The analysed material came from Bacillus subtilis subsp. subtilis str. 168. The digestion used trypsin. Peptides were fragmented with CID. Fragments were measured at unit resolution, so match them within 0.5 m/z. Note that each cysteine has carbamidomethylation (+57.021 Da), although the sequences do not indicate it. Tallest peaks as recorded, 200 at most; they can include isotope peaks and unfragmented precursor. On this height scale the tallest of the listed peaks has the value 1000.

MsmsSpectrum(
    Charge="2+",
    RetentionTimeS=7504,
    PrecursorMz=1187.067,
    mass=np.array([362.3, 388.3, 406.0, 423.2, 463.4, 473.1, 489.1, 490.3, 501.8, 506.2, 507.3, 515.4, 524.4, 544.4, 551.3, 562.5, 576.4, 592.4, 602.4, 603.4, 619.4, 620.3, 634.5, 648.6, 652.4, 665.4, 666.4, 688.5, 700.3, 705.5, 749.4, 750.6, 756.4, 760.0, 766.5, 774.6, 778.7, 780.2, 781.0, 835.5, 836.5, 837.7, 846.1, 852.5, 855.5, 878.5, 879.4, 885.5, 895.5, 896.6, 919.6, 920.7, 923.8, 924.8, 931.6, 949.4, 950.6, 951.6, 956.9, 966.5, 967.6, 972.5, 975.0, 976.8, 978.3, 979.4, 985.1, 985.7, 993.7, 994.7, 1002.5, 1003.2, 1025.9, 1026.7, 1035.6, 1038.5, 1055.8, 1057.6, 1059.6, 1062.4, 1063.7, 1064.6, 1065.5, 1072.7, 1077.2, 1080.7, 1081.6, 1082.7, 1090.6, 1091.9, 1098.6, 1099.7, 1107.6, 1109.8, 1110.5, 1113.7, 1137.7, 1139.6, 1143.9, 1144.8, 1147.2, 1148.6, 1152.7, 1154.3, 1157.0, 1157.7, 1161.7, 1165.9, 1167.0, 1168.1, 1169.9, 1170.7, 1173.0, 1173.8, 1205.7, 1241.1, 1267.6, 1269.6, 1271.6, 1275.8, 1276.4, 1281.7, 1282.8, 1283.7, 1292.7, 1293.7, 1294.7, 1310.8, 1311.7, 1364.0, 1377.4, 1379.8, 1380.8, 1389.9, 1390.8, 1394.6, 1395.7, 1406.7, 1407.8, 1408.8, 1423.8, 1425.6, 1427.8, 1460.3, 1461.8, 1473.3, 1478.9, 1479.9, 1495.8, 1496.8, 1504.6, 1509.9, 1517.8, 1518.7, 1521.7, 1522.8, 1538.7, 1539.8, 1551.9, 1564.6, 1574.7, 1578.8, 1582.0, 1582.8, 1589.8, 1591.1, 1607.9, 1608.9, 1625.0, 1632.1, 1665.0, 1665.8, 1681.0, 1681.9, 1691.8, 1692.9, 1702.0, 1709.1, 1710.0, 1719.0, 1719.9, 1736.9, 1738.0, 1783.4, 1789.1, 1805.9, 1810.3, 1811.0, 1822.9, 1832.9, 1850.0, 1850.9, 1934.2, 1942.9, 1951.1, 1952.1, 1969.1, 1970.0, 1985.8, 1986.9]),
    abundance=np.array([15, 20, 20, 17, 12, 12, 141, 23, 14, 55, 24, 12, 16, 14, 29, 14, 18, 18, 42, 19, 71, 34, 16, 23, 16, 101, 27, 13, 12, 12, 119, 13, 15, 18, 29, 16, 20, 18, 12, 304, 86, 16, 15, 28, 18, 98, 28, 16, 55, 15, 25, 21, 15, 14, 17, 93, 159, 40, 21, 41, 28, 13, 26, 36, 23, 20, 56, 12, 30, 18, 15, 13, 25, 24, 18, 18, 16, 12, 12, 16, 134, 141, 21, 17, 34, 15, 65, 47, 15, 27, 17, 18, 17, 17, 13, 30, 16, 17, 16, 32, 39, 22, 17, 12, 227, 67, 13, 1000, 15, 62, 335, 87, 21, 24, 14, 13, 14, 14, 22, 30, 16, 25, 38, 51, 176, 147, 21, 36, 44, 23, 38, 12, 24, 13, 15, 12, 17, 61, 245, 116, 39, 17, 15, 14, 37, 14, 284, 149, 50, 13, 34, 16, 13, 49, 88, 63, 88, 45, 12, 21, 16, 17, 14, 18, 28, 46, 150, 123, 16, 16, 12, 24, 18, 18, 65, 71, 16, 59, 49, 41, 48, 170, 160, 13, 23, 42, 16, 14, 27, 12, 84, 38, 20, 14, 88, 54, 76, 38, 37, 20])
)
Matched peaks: 388.3 -> y4, 551.3 -> y5, 665.4 -> y6, 835.5 -> y8, 950.6 -> y9, 1063.7 -> y10, 1292.7 -> y12, 1407.8 -> y13, 1478.9 -> y14, 1607.9 -> y15, 1736.9 -> y16, 1850.0 -> y17, 1951.1 -> y18, 766.5 -> b6, 895.5 -> b7, 966.5 -> b8, 1081.6 -> b9, 1310.8 -> b11, 1423.8 -> b12, 1538.7 -> b13, 1822.9 -> b16, 1275.8 -> y12-NH3, 1461.8 -> y14-NH3, 1589.8 -> y15-H2O, 1719.9 -> y16-NH3, 506.2 -> b4-H2O, 619.4 -> b5-H2O, 749.4 -> b6-NH3, 878.5 -> b7-NH3, 1064.6 -> b9-NH3, 1406.7 -> b12-NH3, 1521.7 -> b13-NH3, 1691.8 -> b15-NH3, 1805.9 -> b16-NH3, 620.3 -> b5-H2O isotope, 666.4 -> y6 isotope, 750.6 -> b6-NH3 isotope, 836.5 -> y8 isotope, 879.4 -> b7-NH3 isotope, 896.6 -> b7 isotope, 951.6 -> y9 isotope, 967.6 -> b8 isotope, 1065.5 -> b9-NH3 isotope, 1082.7 -> b9 isotope, 1293.7 -> y12 isotope, 1408.8 -> y13 isotope, 1479.9 -> y14 isotope, 1522.8 -> b13-NH3 isotope, 1539.8 -> b13 isotope, 1608.9 -> y15 isotope, 1692.9 -> b15-NH3 isotope, 1738.0 -> y16 isotope, 1850.9 -> y17 isotope, 1952.1 -> y18 isotope
Proposed peptide: [Carbamyl]-HELTIEEADNDLDGLNYLAGK (85%)
Modifications: carbamylation on the N-terminus
Formula: C101H157N27O39
Monoisotopic mass: 2372.1132 Da
Intensity explained: 48%
Cleavages seen: 13 of 20